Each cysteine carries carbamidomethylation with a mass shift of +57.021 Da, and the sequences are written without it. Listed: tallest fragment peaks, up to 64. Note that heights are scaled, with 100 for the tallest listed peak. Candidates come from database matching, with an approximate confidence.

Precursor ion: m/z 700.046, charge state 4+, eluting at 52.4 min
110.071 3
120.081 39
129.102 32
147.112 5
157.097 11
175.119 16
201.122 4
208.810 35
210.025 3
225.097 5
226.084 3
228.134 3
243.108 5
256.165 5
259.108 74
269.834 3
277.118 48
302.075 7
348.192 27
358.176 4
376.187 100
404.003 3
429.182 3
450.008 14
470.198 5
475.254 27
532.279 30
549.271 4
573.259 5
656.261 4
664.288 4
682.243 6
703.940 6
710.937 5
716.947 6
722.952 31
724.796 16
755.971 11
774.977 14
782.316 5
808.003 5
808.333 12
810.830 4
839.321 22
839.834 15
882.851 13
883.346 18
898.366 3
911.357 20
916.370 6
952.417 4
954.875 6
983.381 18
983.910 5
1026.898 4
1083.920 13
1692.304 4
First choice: [+42.0106]-SFVVGVGGSGSGSGGDGGGSHHHDGSETDR
ID confidence: 0.90
Theoretical neutral mass: 2796.1720 Da
Intensity explained: 81%
Bonds covered: 18 of 29
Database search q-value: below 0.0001
Neutral mass: 2796.155 Da
Stretches of unproven order: S1-F2, G17-H22, H23-D24, G25-D29
Peak annotations:
ion	m/z
imm H	110.071
imm F	120.081
int(VG-CO)	129.102
int(VG)	157.097
y1	175.119
int(SH)	225.097
int(VVG)	256.165
b2-H2O	259.108
b2	277.118
a3	348.192
b3-H2O	358.176
b3	376.187
b4	475.254
b5	532.279
y6	664.288
y23+++	703.940
y24+++	722.952
y14++	724.796
y25+++	755.971
y26+++	774.977
y15++	782.316
y27+++	808.003
y27+++ 13C	808.333
y16++	810.830
y17++	839.321
y18++	882.851
y18++ 13C	883.346
y8-H2O	898.366
y19++	911.357
y8	916.370
y20++	954.875
y21++	983.381
y22++	1026.898
y24++	1083.920

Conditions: Organism(s): Arabidopsis thaliana. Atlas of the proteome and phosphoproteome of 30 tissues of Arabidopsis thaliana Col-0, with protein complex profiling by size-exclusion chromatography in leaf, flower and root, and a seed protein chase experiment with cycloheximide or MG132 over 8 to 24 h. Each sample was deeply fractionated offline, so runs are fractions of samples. Sample conditions: strain: Columbia-0; genotype: wild type. The peptides result from digestion with trypsin. MS2 spectra: HCD, acquired on Q Exactive HF.